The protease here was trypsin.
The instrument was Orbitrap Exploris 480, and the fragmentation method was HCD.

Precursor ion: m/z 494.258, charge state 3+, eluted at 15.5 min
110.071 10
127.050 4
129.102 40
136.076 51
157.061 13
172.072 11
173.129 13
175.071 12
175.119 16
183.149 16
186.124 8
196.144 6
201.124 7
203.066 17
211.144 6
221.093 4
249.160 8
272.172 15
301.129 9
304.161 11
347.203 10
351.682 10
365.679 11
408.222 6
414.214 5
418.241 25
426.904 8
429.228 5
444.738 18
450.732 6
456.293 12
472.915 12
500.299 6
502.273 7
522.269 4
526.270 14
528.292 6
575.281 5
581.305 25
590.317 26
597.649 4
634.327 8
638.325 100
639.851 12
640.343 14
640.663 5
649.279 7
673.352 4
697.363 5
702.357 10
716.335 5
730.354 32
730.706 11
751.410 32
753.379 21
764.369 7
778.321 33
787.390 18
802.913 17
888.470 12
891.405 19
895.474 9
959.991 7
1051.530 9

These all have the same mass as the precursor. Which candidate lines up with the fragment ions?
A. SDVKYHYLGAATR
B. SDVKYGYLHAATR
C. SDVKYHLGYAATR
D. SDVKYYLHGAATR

C, sequence SDVKYHLGYAATR.

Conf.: high
Identified fragments: 110.07 immonium H, 136.08 immonium Y, 175.07 a(2), 175.12 y(1), 203.07 b(2), 221.09 int(GY), 301.13 int(YH), 347.20 y(3), 365.68 b(6)^2, 414.21 int(YHL), 418.24 y(4), 426.90 y(11)^3, 429.23 int(KYH), 444.74 y(8)^2, 450.73 b(8)^2, 526.27 y(9)^2, 528.29 int(VKYH), 575.28 b(5)-H2O, 581.31 y(5), 590.32 y(10)^2, 638.33 y(6), 639.85 y(11)^2, 697.36 y(12)^2, 702.36 a(6), 730.35 b(6), 751.41 y(7), 888.47 y(8), 1051.53 y(9)